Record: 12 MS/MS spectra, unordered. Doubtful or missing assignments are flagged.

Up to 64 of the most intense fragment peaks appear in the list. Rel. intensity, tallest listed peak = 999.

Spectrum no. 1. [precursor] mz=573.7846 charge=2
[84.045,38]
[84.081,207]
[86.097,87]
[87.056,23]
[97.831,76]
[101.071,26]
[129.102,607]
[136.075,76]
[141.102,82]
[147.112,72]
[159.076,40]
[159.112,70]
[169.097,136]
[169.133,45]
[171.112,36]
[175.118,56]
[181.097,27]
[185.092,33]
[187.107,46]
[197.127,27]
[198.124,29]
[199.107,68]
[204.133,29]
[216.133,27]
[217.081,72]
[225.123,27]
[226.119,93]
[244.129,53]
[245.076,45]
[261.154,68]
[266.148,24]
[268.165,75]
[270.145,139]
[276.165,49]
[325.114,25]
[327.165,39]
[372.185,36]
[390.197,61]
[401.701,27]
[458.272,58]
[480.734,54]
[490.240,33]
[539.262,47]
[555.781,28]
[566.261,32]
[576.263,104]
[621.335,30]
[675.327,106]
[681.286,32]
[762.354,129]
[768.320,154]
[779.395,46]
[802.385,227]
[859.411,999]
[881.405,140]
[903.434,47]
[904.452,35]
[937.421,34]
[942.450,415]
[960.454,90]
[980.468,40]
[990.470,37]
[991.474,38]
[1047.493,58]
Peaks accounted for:
- 147.112: y(1) +K
- 261.154: y(2) +N
- 390.197: y(3) +E
- 576.263: y(4) +E[+57.0215]
- 675.327: y(5) +V
- 762.354: y(6) +S
- 859.411: y(7) +P
- 960.454: y(8) +T
- 480.734: y(8)(2+)
- 1047.493: y(9) +S
- 187.107: b(2) +VS
- 129.102: y(1)-H2O
- 244.129: y(2)-NH3
- 372.185: y(3)-H2O
- 942.450: y(8)-H2O
- 169.097: b(2)-H2O
- 270.145: b(3)-H2O
- 159.112: a(2)
- 171.112: int TP-CO
- 181.097: int TP-H2O
- 185.092: int PS
- 199.107: int TP
- 84.045: imm E-H2O
- 84.081: imm K-NH3
- 87.056: imm N
ID: VSTPSVE[+57.0215]ENK
Chance of being right: 0.75

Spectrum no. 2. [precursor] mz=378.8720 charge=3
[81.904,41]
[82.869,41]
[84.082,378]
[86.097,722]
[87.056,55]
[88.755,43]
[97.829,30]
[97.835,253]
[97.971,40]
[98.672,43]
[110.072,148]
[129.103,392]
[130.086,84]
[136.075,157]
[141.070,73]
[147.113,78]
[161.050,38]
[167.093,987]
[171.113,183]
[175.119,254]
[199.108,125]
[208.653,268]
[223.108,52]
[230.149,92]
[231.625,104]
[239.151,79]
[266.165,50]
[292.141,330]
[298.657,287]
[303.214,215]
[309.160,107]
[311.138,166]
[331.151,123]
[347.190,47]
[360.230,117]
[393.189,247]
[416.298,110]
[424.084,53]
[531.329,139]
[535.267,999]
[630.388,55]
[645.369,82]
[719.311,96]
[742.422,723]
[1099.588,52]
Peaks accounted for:
- 175.119: y(1) +R
- 303.214: y(2) +K
- 416.298: y(3) +I
- 208.653: y(3)(2+)
- 531.329: y(4) +D
- 266.165: y(4)(2+)
- 645.369: y(5) +N
- 742.422: y(6) +P
- 292.141: b(2) +H[+57.0215]P
- 393.189: b(3) +T
- 719.311: b(6) +PND
- 167.093: a(1)
- 171.113: int PT-CO
- 199.108: int PT
- 84.082: imm K-NH3
- 86.097: imm L/I
- 87.056: imm N
- 110.072: imm H
ID: H[+57.0215]PTPNDIKR
Chance of being right: 0.55
Lower-ranked matches: [+57.0215]-HPTPNDIKR (prob. 0.20)

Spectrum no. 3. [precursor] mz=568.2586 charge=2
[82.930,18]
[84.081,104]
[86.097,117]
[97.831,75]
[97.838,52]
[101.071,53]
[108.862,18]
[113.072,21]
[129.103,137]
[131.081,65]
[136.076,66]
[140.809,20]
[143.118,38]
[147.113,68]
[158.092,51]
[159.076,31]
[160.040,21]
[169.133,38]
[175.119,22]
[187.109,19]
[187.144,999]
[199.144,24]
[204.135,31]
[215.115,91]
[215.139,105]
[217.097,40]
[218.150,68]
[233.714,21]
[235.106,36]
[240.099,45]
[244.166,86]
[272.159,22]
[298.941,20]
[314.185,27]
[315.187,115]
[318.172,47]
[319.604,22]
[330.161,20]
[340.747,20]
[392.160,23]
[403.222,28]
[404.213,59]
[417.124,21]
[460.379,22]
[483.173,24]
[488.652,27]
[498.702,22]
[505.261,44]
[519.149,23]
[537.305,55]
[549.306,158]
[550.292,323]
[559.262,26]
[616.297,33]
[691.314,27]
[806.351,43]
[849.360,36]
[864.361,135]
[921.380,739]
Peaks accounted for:
- 147.113: y(1) +K
- 218.150: y(2) +A
- 404.213: y(4) +GE
- 505.261: y(5) +T
- 806.351: y(7) +D[+57.0215]E
- 921.380: y(8) +D
- 215.139: b(2) +TI
- 330.161: b(3) +D
- 129.103: y(1)-H2O
- 616.297: y(6)-H2O
- 187.144: a(2)
- 131.081: int TG-CO
- 159.076: int TG
- 417.124: int DD[+57.0215]E
- 84.081: imm K-NH3
- 86.097: imm L/I
ID: TIDD[+57.0215]ETGEAK
Chance of being right: 0.50
Lower-ranked matches: TIDDE[+57.0215]TGEAK (prob. 0.20)

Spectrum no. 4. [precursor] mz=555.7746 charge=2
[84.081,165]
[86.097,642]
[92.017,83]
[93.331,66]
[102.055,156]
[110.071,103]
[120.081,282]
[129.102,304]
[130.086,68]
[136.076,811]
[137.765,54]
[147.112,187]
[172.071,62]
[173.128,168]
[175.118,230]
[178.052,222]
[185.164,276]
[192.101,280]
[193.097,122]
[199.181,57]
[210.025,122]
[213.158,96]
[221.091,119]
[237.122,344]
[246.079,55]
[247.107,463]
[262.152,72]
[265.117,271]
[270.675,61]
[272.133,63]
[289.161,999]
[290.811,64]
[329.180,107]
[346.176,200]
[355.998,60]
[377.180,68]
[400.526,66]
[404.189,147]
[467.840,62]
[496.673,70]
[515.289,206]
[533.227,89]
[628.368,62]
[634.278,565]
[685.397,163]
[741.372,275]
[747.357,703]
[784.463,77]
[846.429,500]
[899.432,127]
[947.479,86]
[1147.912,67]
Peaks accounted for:
- 175.118: y(1) +R
- 289.161: y(2) +N
- 404.189: y(3) +N[+0.9840]
- 533.227: y(4) +E
- 634.278: y(5) +T
- 747.357: y(6) +L
- 846.429: y(7) +V
- 947.479: y(8) +T
- 265.117: b(2) +YT
- 272.133: y(2)-NH3
- 247.107: b(2)-H2O
- 346.176: b(3)-H2O
- 237.122: a(2)
- 185.164: int VL-CO
- 213.158: int VL
- 86.097: imm L/I
- 102.055: imm E
- 136.076: imm Y
ID: YTVLTEN[+0.9840]NR
Chance of being right: 0.98

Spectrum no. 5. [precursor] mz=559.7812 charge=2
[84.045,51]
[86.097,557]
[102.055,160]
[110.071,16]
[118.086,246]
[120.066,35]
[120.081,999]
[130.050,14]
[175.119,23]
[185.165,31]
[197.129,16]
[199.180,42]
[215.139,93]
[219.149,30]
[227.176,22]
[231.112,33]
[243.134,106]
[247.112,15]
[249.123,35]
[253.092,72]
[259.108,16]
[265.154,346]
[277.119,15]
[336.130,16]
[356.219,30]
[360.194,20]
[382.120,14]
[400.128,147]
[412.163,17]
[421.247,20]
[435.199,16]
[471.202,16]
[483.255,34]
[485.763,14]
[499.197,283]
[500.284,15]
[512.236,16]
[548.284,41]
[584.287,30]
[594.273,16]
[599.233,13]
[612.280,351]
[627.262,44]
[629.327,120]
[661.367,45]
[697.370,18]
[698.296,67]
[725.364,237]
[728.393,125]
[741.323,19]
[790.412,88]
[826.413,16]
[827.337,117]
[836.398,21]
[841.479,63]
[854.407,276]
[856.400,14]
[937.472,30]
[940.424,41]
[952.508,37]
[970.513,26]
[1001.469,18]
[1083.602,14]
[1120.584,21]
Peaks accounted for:
- 175.119: y(1) +R
- 548.284: y(4) +ELM
- 661.367: y(5) +L
- 790.412: y(6) +E
- 84.045: imm E-H2O
- 86.097: imm L/I
- 102.055: imm E
ID: TPEELELMR as its M+1 isotope
Chance of being right: 0.45

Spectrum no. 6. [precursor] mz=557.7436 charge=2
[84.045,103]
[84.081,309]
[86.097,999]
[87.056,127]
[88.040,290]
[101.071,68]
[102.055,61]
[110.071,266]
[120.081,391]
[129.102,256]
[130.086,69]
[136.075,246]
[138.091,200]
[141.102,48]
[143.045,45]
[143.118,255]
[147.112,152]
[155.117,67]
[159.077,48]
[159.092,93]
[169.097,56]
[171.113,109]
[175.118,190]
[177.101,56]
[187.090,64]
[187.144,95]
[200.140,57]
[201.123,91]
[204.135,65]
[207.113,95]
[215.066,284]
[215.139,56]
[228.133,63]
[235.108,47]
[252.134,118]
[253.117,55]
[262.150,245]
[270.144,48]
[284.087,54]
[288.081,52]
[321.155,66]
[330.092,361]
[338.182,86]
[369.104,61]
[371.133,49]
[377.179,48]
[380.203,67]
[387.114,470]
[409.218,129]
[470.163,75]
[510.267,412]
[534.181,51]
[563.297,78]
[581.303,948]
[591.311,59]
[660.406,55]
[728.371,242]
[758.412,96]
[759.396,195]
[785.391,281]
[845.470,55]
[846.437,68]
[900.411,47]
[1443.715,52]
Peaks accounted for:
- 175.118: y(1) +R
- 338.182: y(2) +Y
- 409.218: y(3) +A
- 510.267: y(4) +T
- 581.303: y(5) +A
- 728.371: y(6) +F
- 785.391: y(7) +G
- 900.411: y(8) +D
- 215.066: b(2) +[+27.9949]-AD
- 330.092: b(3) +D
- 387.114: b(4) +G
- 534.181: b(5) +F
- 321.155: y(2)-NH3
- 563.297: y(5)-H2O
- 369.104: b(4)-H2O
- 207.113: int AY-CO
- 235.108: int AY
- 288.081: int DDG
- 377.179: int GFAT
- 88.040: imm D
- 120.081: imm F
- 136.075: imm Y
ID: [+27.9949]-ADDGFATAYR
Chance of being right: 0.90

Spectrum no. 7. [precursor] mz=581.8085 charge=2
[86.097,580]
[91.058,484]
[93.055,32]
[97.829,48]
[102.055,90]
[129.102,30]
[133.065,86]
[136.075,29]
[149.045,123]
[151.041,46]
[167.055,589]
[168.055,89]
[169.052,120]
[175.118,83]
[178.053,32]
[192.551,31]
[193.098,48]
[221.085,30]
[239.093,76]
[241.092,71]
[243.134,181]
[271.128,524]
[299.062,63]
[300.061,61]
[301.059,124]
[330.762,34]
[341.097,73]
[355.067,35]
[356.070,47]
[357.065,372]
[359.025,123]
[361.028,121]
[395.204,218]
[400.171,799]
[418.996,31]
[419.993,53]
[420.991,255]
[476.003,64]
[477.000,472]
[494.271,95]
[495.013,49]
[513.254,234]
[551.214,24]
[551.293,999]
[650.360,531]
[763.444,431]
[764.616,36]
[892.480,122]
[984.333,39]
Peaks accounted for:
- 175.118: y(1) +R
- 395.204: y(3) +GY
- 494.271: y(4) +V
- 551.293: y(5) +G
- 650.360: y(6) +V
- 763.444: y(7) +L
- 892.480: y(8) +E
- 271.128: b(2) +[+27.9949]-EL
- 400.171: b(3) +E
- 513.254: b(4) +L
- 243.134: a(2)
- 86.097: imm L/I
- 102.055: imm E
- 136.075: imm Y
ID: [+27.9949]-ELELVGVGYR
Chance of being right: 0.90

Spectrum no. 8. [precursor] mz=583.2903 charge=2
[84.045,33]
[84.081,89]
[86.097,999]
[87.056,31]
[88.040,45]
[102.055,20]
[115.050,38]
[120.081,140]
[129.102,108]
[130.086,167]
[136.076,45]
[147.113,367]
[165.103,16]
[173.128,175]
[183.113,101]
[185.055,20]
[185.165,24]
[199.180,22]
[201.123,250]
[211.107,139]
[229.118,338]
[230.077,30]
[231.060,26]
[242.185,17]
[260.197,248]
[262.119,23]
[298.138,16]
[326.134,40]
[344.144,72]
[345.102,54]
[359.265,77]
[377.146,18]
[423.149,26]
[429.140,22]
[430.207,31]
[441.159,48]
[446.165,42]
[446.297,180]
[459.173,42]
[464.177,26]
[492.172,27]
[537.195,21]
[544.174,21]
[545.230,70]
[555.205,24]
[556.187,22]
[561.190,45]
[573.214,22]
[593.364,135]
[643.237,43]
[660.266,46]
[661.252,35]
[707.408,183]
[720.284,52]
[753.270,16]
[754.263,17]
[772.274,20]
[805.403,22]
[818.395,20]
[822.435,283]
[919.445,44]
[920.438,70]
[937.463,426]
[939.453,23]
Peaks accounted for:
- 147.113: y(1) +K
- 260.197: y(2) +I
- 359.265: y(3) +V
- 446.297: y(4) +S
- 593.364: y(5) +F
- 707.408: y(6) +N
- 822.435: y(7) +D
- 937.463: y(8) +D
- 229.118: b(2) +S[+27.9949]L
- 344.144: b(3) +D
- 459.173: b(4) +D
- 573.214: b(5) +N
- 720.284: b(6) +F
- 129.102: y(1)-H2O
- 130.086: y(1)-NH3
- 242.185: y(2)-H2O
- 805.403: y(7)-NH3
- 919.445: y(8)-H2O
- 920.438: y(8)-NH3
- 211.107: b(2)-H2O
- 326.134: b(3)-H2O
- 441.159: b(4)-H2O
- 555.205: b(5)-H2O
- 556.187: b(5)-NH3
- 88.040: a(1)
- 201.123: a(2)
- 230.077: int DN
- 231.060: int DD
- 262.119: int NF
- 345.102: int DDN
- 377.146: int DNF
- 464.177: int DNFS
- 492.172: int DDNF
- 84.081: imm K-NH3
- 86.097: imm L/I
- 87.056: imm N
- 120.081: imm F
ID: S[+27.9949]LDDNFSVIK
Chance of being right: 0.65
Lower-ranked matches: [+27.9949]-SLDDNFSVIK (prob. 0.20)

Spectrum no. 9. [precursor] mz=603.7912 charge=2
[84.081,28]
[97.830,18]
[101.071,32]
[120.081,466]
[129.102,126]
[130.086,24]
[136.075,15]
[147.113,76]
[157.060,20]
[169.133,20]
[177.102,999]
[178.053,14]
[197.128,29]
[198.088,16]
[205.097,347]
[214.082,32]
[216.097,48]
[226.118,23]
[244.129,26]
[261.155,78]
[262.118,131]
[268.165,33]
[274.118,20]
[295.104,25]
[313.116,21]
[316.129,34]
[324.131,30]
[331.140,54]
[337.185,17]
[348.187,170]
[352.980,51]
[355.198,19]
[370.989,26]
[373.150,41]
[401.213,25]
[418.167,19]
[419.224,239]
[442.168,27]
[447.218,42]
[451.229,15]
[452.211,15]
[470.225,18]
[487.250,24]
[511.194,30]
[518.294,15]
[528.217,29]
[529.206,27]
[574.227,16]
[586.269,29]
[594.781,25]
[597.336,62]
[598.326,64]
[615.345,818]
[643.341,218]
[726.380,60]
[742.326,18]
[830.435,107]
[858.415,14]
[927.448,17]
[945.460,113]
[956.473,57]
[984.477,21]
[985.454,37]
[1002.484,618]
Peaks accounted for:
- 147.113: y(1) +K
- 261.155: y(2) +N
- 348.187: y(3) +S
- 419.224: y(4) +A
- 518.294: y(5) +V
- 615.345: y(6) +P
- 945.460: y(9) +SS[+27.9949]Q
- 1002.484: y(10) +G
- 205.097: b(2) +GF
- 262.118: b(3) +G
- 129.102: y(1)-H2O
- 130.086: y(1)-NH3
- 244.129: y(2)-NH3
- 401.213: y(4)-H2O
- 597.336: y(6)-H2O
- 726.380: y(7)-NH3
- 927.448: y(9)-H2O
- 984.477: y(10)-H2O
- 985.454: y(10)-NH3
- 331.140: b(4)-H2O
- 574.227: b(6)-H2O
- 177.102: a(2)
- 594.781: precursor-H2O(2+)
- 169.133: int PV-CO
- 197.128: int PV
- 226.118: int QP
- 268.165: int PVA
- 355.198: int PVAS
- 84.081: imm K-NH3
- 101.071: imm Q
- 120.081: imm F
ID: GFGSS[+27.9949]QPVASNK
Chance of being right: 0.50
Lower-ranked matches: GFGS[+27.9949]SQPVASNK (prob. 0.35)

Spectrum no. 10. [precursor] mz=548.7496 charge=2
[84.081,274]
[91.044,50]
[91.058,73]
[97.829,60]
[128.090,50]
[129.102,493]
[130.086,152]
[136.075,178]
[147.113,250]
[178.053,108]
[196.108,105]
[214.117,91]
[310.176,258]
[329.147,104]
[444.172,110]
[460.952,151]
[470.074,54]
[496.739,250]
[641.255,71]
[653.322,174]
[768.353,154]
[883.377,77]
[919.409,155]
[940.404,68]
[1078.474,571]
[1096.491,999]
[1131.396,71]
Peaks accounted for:
- 147.113: y(1) +K
- 310.176: y(2) +Y
- 653.322: y(6)
- 768.353: y(7) +D
- 883.377: y(8) +D
- 940.404: y(9) +G
- 214.117: b(2) +[+27.9949]-KG
- 329.147: b(3) +D
- 444.172: b(4) +D
- 130.086: y(1)-NH3
- 196.108: b(2)-H2O
- 641.255: b(7)-H2O
- 129.102: a(1)
- 1096.491: precursor
- 84.081: imm K-NH3
- 136.075: imm Y
ID: [+27.9949]-KGDDGSAQYK
Chance of being right: 0.90

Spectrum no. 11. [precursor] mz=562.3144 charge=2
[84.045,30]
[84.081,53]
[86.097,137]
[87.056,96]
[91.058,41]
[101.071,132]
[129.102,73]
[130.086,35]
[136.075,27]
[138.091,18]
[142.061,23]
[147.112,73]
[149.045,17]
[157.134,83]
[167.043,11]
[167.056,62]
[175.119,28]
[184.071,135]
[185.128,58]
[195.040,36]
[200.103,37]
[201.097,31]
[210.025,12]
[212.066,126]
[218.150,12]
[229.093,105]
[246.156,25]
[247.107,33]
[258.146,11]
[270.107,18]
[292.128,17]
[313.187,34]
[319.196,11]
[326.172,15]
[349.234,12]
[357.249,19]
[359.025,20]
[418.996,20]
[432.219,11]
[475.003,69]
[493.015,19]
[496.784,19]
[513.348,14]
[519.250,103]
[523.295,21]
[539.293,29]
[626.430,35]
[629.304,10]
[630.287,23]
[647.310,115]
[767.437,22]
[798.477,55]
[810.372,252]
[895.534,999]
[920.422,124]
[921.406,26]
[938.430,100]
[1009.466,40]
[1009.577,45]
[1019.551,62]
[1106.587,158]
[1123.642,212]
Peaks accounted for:
- 147.112: y(1) +K
- 357.249: y(3) +PI
- 513.348: y(4) +R
- 626.430: y(5) +L
- 798.477: y(6) +D[+57.0215]
- 895.534: y(7) +P
- 1009.577: y(8) +N
- 229.093: b(2) +NN
- 129.102: y(1)-H2O
- 130.086: y(1)-NH3
- 496.784: y(8)-NH3(2+)
- 212.066: b(2)-NH3
- 87.056: a(1)
- 201.097: a(2)
- 270.107: int PD[+57.0215]
- 539.293: int PD[+57.0215]LR
- 84.081: imm K-NH3
- 86.097: imm L/I
ID: NNPD[+57.0215]LRPIK
Chance of being right: 0.90

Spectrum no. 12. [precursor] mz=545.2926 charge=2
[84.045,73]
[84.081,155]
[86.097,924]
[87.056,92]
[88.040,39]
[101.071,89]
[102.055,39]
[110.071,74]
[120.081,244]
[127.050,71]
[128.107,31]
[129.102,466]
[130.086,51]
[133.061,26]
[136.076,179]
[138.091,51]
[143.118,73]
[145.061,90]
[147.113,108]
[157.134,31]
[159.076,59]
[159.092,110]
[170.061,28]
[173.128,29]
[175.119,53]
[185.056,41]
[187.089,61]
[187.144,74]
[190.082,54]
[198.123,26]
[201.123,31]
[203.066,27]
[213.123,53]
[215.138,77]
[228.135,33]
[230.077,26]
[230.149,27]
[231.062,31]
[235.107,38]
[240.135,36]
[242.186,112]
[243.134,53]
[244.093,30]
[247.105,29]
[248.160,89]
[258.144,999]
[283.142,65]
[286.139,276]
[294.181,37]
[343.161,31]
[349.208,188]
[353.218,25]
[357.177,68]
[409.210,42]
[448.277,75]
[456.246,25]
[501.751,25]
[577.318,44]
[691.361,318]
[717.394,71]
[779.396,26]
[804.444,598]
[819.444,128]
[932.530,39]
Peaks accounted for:
- 147.113: y(1) +K
- 248.160: y(2) +T
- 349.208: y(3) +T
- 448.277: y(4) +V
- 577.318: y(5) +E
- 691.361: y(6) +N
- 804.444: y(7) +L
- 286.139: b(2) +D[+57.0215]L
- 129.102: y(1)-H2O
- 130.086: y(1)-NH3
- 230.149: y(2)-H2O
- 145.061: a(1)
- 258.144: a(2)
- 173.128: int VT-CO
- 201.123: int VT
- 228.135: int LN
- 244.093: int NE
- 343.161: int NEV
- 357.177: int LNE
- 456.246: int LNEV
- 84.045: imm E-H2O
- 84.081: imm K-NH3
- 86.097: imm L/I
- 87.056: imm N
- 102.055: imm E
ID: D[+57.0215]LLNEVTTK
Chance of being right: 0.45
Lower-ranked matches: [+57.0215]-DLLNEVTTK (prob. 0.30)

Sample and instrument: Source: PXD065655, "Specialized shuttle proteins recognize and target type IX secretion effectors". This sample is of Flavobacterium johnsoniae origin. Digest: trypsin. Measured on Q Exactive Plus. Processing: isotope clusters collapsed and converted to charge 1; other peaks left as measured.